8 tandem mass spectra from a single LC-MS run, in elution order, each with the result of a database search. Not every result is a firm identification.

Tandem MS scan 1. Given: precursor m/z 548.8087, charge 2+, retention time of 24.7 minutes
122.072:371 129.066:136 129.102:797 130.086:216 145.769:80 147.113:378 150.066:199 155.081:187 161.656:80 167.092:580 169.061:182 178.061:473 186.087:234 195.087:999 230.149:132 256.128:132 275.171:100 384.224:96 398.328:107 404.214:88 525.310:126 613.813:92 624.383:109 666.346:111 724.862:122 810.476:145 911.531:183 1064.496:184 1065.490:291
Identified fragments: 147.11 y1 +K, 525.31 y5, 624.38 y6 +V, 810.48 y8 +SV, 911.53 y9 +T, 186.09 b2 +GQ, 129.10 y1-H2O, 130.09 y1-NH3, 169.06 b2-NH3
Sequences that fit:
1) GQTSVVHAAVK (prob. 99%)
Intensity explained: 34%
Neutral mass: 1095.603 Da

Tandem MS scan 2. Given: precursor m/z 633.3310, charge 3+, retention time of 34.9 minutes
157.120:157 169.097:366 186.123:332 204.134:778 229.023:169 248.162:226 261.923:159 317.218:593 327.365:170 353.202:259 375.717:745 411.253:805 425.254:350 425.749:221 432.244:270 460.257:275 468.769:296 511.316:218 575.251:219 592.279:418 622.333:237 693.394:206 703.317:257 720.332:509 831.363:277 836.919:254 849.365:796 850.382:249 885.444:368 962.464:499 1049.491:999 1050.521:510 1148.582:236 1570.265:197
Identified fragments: 204.13 y2 +GK, 317.22 y3 +L, 432.24 y4 +D, 592.28 y5 +C[+57.0215], 720.33 y6 +Q, 962.46 y8 +LE, 1049.49 y9 +S, 836.92 y15^2+, 885.44 y16^2+ +P, 375.72 b7^2+, 425.25 b8^2+ +V, 468.77 b9^2+ +S, 186.12 y2-H2O, 575.25 y5-NH3, 703.32 y6-NH3, 831.36 y7-H2O, 169.10 b4-NH3^2+, 460.26 b9-NH3^2+, 622.33 PAGPK[+57.0215]N internal
Sequences that fit:
1) KPAGPK[+57.0215]NVSLEQC[+57.0215]DLGK (prob. 65%)
Neutral mass: 1896.971 Da

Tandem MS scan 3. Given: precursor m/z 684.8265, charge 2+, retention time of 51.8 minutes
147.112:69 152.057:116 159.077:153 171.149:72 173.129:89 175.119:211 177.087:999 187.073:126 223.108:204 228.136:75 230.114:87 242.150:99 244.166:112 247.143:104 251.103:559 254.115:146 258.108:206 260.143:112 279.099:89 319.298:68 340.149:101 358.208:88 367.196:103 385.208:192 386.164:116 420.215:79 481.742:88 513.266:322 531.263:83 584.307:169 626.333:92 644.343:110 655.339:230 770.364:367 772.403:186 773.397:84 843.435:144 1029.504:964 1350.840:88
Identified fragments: 177.09 y2 +SA, 340.15 y3 +Y, 260.14 b2 +KM, 531.26 b5 +PSS, 644.34 b6 +L, 772.40 b7 +Q, 843.44 b8 +A, 1029.50 b10 +AD, 159.08 y2-H2O, 626.33 b6-H2O, 187.07 AD internal, 223.11 YS-CO internal, 242.15 LQ internal, 251.10 YS internal, 258.11 AAD internal, 279.10 DY internal, 385.21 PSSL internal, 386.16 QAAD internal, 513.27 PSSLQ internal, 584.31 PSSLQA internal
Sequences that fit:
1) KMPSSLQAADYSA (prob. 99%)
Intensity explained: 69%
Neutral mass: 1367.638 Da

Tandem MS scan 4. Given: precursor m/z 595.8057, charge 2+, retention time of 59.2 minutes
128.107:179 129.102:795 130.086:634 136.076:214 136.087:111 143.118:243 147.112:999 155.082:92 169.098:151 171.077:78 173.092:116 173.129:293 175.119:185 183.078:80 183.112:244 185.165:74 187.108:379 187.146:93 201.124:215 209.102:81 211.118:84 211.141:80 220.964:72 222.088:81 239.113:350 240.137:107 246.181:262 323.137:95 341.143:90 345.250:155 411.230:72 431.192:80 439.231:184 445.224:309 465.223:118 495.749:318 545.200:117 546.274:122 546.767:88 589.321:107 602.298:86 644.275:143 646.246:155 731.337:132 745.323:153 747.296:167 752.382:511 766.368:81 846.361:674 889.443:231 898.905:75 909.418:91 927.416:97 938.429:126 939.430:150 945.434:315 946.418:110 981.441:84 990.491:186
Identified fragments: 147.11 y1 +K, 246.18 y2 +V, 345.25 y3 +V, 589.32 y5 +ED, 752.38 y6 +Y, 889.44 y7 +H, 445.22 y7^2+, 990.49 y8 +T, 495.75 y8^2+, 546.27 y9^2+ +T, 201.12 b2 +VT, 439.23 b4 +TH, 602.30 b5 +Y, 731.34 b6 +E, 846.36 b7 +D, 945.43 b8 +V, 129.10 y1-H2O, 130.09 y1-NH3, 183.11 b2-H2O, 927.42 b8-H2O, 173.13 a2, 211.12 TH-CO internal, 239.11 TH internal, 545.20 HYED internal, 136.08 immonium Y
Sequences that fit:
1) VTTHYEDVVK (prob. 99%)
Intensity explained: 65%
Neutral mass: 1189.597 Da

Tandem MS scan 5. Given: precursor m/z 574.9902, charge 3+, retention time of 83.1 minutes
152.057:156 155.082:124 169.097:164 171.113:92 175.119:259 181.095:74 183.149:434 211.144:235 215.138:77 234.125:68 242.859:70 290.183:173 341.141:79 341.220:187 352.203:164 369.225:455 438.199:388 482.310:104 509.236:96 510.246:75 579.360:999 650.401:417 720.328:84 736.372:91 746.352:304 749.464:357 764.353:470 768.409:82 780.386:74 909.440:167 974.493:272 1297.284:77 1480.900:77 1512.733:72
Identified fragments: 175.12 y1 +R, 369.23 y3 +PP, 482.31 y4 +L, 579.36 y5 +P, 290.18 y5^2+, 650.40 y6 +A, 749.46 y7 +V, 169.10 b2 +AP, 509.24 b5 +PQD, 764.35 b8 +PGT, 974.49 b10 +PI, 352.20 y3-NH3, 746.35 b8-H2O, 155.08 PG internal, 171.11 VA internal, 183.15 PI-CO internal, 211.14 PI internal, 438.20 PPQD internal
Sequences that fit:
1) APPQDPGTPIVAPLPPR (prob. 99%)
Intensity explained: 78%
Neutral mass: 1721.949 Da

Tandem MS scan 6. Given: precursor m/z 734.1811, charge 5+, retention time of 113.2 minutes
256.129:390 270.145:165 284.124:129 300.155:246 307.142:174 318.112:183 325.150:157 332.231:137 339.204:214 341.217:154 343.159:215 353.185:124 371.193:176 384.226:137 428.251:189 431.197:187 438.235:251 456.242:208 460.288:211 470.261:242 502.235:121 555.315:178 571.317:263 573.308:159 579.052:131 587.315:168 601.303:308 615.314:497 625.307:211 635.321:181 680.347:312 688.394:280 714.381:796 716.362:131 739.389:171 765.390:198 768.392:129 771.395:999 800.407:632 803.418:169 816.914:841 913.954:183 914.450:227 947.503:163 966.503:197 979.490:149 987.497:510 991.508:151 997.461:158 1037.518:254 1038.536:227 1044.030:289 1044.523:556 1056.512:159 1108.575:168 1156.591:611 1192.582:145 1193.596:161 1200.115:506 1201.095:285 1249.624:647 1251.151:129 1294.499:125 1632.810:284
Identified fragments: 332.23 y2 +K[+57.0215]K, 460.29 y4 +GA, 688.39 y6 +VE, 803.42 y7 +D, 966.50 y8 +Y, 1037.52 y9 +A, 1249.62 y11 +PD, 625.31 y11^2+, 768.39 y14^2+ +GTK, 1632.81 y15 +P, 816.91 y15^2+, 913.95 y17^2+ +GH, 987.50 y18^2+ +F, 1044.03 y19^2+ +I, 1156.59 y21^2+ +PQ, 771.40 y21^3+, 1200.12 y22^2+ +S, 800.41 y22^3+, 431.20 b4, 615.31 b6 +LA, 714.38 b7 +V, 571.32 y5-H2O, 680.35 y12-H2O^2+, 1038.54 b11-H2O, 256.13 PAS internal, 284.12 PDA internal, 300.16 EGL internal, 318.11 MEG internal, 339.20 PQI internal, 341.22 GLAV internal, 343.16 PASS internal, 371.19 EGLA internal, 384.23 PGTK internal, 456.24 PASSI internal, 555.32 PASSIV internal, 914.45 y17^2+ iso1, 1044.52 y19^2+ iso1
Sequences that fit:
1) IMEGLAVPASSIVSPQIFGHPGTKPDAYDVEGAK[+57.0215]K (prob. 65%)
2) IMEGLAVPASSIVSPQIFGHPGTKPDAYDVEGAKK[+57.0215] (prob. 5%)
The doubt is over which residue is modified.
Neutral mass: 3665.869 Da

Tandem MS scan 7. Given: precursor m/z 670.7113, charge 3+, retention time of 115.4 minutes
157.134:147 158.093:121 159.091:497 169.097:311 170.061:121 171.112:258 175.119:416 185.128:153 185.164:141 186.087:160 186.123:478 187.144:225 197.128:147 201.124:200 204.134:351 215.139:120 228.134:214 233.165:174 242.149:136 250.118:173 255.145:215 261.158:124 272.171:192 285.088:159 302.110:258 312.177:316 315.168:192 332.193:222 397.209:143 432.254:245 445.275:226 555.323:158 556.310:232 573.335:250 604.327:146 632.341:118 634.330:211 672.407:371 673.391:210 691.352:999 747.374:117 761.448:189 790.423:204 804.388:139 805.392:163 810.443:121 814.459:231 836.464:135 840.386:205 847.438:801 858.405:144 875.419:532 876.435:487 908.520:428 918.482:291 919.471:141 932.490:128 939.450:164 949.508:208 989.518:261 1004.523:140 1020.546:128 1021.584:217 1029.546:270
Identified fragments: 175.12 y1 +R, 272.17 y2 +P, 634.33 y5 +SFQ, 691.35 y6 +G, 790.42 y7 +V, 847.44 y8 +G, 918.48 y9 +A, 989.52 y10 +A, 261.16 b2 +FI, 761.45 b6, 908.52 b7 +F, 158.09 y1-NH3, 255.15 y2-NH3, 573.34 b10-H2O^2+, 233.17 a2, 228.13 AGV internal
Sequences that fit:
1) FITK[+57.0215]TIFIAAGVGSFQPR (prob. 65%)
Neutral mass: 2009.112 Da

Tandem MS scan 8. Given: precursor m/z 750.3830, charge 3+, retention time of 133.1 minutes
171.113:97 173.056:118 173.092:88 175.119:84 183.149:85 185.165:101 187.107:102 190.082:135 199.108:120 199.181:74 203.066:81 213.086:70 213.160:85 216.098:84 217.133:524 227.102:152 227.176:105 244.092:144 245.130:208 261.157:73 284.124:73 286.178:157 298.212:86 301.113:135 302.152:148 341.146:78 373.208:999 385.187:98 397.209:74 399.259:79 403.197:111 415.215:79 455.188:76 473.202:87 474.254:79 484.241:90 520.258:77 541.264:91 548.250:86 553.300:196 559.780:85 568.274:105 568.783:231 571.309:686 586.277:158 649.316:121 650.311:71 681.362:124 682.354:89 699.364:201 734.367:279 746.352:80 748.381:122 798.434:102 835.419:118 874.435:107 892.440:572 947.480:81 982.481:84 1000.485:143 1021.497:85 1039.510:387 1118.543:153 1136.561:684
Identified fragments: 373.21 y3 +PEK, 187.11 y3^2+, 474.25 y4 +T, 571.31 y5 +P, 734.37 y6 +Y, 835.42 y7 +T, 892.44 y8 +G, 1039.51 y9 +F, 520.26 y9^2+, 1136.56 y10 +P, 568.78 y10^2+, 173.06 b2 +GN[+0.9840], 301.11 b3 +Q, 473.20 b5 +TA, 586.28 b6 +L, 699.36 b7 +L, 798.43 b8 +V, 1000.49 b10 +SD, 553.30 y5-H2O, 874.44 y8-H2O, 1021.50 y9-H2O, 1118.54 y10-H2O, 559.78 y10-H2O^2+, 455.19 b5-H2O, 568.27 b6-H2O, 681.36 b7-H2O, 982.48 b10-H2O, 171.11 PT-CO internal, 173.09 TA internal, 185.17 LV-CO internal, 199.11 PT internal, 199.18 LL-CO internal, 203.07 SD internal, 213.16 LV internal, 216.10 N[+0.9840]Q-CO internal, 217.13 PF-CO internal, 227.10 PE internal, 227.18 LL internal, 244.09 N[+0.9840]Q internal, 245.13 PF internal, 286.18 TAL internal, 298.21 ALL internal, 302.15 PFG internal, 399.26 TALL internal, 403.20 PFGT internal, 415.22 LVSD internal
Sequences that fit:
1) GN[+0.9840]QTALLVSDLPFGTYPTPEK (prob. 95%)
Intensity explained: 84%
Neutral mass: 2248.127 Da

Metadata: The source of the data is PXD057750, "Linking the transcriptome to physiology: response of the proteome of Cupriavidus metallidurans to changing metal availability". The specimen is from Cupriavidus metallidurans CH34. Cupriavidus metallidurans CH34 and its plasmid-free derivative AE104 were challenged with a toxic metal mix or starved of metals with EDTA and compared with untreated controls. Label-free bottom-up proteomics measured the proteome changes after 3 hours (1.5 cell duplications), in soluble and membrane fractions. The sample: medium: Tris-buffered mineral salt medium with sodium gluconate. Proteins were subjected to digestion with trypsin. Run on Orbitrap Exploris 480, fragmented with HCD.